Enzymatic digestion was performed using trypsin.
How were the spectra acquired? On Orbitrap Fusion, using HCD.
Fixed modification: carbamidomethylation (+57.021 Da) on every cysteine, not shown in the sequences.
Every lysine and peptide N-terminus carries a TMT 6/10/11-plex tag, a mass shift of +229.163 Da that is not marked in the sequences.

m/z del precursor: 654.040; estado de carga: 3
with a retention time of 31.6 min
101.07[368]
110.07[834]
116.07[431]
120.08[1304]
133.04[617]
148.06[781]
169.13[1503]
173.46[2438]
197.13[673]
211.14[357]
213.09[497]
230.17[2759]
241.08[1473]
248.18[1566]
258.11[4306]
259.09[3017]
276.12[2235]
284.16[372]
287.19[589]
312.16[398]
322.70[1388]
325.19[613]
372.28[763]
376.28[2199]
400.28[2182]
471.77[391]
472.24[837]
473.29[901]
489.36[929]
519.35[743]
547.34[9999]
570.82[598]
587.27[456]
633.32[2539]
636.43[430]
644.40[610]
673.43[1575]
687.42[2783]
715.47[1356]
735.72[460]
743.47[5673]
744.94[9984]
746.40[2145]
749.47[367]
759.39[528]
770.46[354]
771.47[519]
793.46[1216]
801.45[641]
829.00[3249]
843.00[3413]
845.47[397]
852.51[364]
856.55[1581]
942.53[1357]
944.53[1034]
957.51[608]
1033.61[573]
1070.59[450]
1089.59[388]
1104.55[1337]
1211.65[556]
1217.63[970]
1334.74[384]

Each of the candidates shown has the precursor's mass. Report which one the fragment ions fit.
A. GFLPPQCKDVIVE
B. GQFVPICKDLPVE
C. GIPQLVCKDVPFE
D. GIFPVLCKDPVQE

Answer: D
How many b and y ions does each candidate match? 4 for A, 3 for B, 3 for C and 17 for D.

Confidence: secure, 99%
Peak annotations: 101.07 Imm-Q; 120.08 Imm-F; 133.04 Imm-C(cam); 148.06 y1; 169.13 internal-PV-28; 197.13 internal-PV; 213.09 internal-DP; 230.17 tag ion; 258.11 y2-18; 259.09 y2-17; 276.12 y2; 287.19 b1; 312.16 internal-DPV; 325.19 internal-PVQ; 372.28 a2; 400.28 b2; 472.24 y4; 473.29 internal-KD; 519.35 a3; 547.34 b3; 587.27 y5; 633.32 internal-CKD; 644.40 b4; 687.42 b8^2+; 715.47 a5; 743.47 b5; 744.94 b9^2+; 746.40 internal-LCKD; 793.46 b10^2+; 843.00 b11^2+; 856.55 b6; 942.53 internal-PVLCKD; 944.53 y6; 1104.55 y7; 1217.63 y8